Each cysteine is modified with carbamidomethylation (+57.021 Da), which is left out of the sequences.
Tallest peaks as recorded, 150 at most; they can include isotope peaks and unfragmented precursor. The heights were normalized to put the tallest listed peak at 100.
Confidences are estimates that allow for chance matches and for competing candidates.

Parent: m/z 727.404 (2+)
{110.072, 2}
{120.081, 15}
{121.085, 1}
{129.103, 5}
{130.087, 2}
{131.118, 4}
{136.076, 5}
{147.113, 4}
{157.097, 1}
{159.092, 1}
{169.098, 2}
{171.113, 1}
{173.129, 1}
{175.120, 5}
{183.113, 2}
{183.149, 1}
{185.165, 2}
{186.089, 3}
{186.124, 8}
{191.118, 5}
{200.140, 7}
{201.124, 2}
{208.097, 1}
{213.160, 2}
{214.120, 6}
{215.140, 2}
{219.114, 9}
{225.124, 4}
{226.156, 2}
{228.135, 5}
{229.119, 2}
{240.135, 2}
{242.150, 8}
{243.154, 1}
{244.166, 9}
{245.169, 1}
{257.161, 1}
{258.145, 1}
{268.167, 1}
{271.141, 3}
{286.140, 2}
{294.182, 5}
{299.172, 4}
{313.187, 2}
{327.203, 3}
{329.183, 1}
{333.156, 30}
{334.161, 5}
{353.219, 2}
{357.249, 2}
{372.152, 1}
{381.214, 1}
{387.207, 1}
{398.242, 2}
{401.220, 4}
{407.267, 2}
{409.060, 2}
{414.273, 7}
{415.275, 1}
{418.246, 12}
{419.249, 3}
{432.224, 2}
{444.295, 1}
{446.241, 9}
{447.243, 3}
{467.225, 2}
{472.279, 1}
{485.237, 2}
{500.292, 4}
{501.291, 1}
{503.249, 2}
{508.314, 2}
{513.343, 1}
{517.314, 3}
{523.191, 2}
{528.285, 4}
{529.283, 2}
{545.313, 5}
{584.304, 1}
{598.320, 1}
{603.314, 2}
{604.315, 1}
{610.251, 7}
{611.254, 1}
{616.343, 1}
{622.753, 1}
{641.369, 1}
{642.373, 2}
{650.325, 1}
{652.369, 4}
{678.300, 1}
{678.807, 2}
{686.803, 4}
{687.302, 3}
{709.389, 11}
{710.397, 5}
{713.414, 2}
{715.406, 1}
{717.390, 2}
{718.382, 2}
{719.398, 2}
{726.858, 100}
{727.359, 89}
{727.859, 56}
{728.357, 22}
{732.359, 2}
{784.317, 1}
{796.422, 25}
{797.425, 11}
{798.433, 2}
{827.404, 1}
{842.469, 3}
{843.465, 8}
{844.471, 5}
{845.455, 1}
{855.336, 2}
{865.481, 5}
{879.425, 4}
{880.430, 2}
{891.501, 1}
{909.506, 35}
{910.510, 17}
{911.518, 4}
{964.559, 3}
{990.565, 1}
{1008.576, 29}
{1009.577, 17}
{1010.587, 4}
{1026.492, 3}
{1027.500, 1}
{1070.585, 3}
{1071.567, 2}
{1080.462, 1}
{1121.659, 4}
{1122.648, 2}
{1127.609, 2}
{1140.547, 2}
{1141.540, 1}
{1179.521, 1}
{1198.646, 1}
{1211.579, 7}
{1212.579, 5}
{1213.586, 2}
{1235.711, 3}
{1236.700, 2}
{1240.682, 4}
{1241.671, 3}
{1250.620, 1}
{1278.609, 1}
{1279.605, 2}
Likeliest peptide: FANIVLSGGSTLFK, 99%
PTMs: none
Elemental formula: C68H108N16O19
Monoisotopic mass: 1452.7977 Da
Cleavages seen: 11 of 13
From protein: Beta-centractin (ACTR1B, P42025)
Order taken from the database: F1-A2, G9-S10
Peak labels:
120.08  Imm-F
121.09  Imm-F M+1
129.10  y1-H2O
130.09  y1-NH3
147.11  y1
173.13  int. LS-CO
183.11  int. LS-H2O
185.17  int. IV-CO
186.09  int. AN
191.12  a2
200.14  int. NI-CO
201.12  int. LS
213.16  int. IV
215.14  int. TL
219.11  b2
228.14  int. NI
240.14  int. LSG-H2O
258.15  int. LSG
294.18  y2
299.17  int. ANI
327.20  int. NIV
333.16  b3
334.16  b3 M+1
398.24  int. ANIV
407.27  y3
418.25  a4
419.25  a4 M+1
446.24  b4
447.24  b4 M+1
508.31  y4
517.31  a5
528.29  b5-NH3
529.28  b5-NH3 M+1
545.31  b5
641.37  b6-NH3
652.37  y6
709.39  y7
710.40  y7 M+1
796.42  y8
797.43  y8 M+1
798.43  y8 M+2
891.50  y9-H2O
909.51  y9
910.51  y9 M+1
911.52  y9 M+2
990.57  y10-H2O
1008.58  y10
1009.58  y10 M+1
1010.59  y10 M+2
1121.66  y11
1235.71  y12

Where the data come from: Material from Homo sapiens was analysed. Fragmentation type: HCD.